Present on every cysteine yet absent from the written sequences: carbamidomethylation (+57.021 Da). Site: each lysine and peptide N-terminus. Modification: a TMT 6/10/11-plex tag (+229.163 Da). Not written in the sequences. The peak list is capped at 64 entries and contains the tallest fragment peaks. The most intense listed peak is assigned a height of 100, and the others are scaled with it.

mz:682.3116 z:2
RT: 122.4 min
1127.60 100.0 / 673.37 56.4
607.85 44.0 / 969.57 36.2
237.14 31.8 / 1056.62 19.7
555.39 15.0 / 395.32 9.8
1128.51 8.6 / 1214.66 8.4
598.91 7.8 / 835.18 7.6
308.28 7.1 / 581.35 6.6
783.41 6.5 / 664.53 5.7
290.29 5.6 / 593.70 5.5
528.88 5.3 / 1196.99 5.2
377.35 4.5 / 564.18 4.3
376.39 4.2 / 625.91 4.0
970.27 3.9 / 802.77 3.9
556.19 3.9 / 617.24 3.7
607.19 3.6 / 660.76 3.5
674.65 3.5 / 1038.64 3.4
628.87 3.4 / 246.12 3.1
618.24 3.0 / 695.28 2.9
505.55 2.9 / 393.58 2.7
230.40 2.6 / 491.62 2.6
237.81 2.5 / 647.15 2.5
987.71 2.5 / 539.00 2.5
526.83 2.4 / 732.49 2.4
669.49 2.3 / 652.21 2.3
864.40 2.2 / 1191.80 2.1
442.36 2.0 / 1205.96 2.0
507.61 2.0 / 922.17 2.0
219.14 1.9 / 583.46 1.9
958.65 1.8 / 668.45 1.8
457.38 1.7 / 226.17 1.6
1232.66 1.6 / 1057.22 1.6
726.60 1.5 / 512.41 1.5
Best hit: YFENWSASM
Confidence in the match: 99%
Chemical formula: C60[13C]4H87N12[15N]O18S; Precursor error: -2.3 ppm; Cleavages seen: 6 of 8; Precursor neutral mass: 1362.609 Da; Cleavage: one end was not made by the enzyme
Peak identities: 219.14 = y2-H2O | 237.14 = y2 | 290.29 = y3-H2O | 308.28 = y3 | 395.32 = y4 | 512.41 = a2 | 581.35 = y5 | 669.49 = b3 | 673.37 = precursor-H2O++ | 783.41 = b4 | 969.57 = b5 | 1038.64 = b6-H2O | 1056.62 = b6 | 1127.60 = b7 | 1128.51 = b7 iso1 | 1214.66 = b8

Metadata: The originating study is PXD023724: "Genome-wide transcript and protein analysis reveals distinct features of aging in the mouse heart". The material is from Mus musculus. Conditions of this sample: strain: Diversity Outbred; material: heart; mixed in run: 10 mice of ages 6, 12 and 18 months, both sexes. The protease used was trypsin. For these measurements the instrument was Orbitrap Fusion and fragmentation was done by CID. MS2 resolution: low (0.5 m/z tolerance).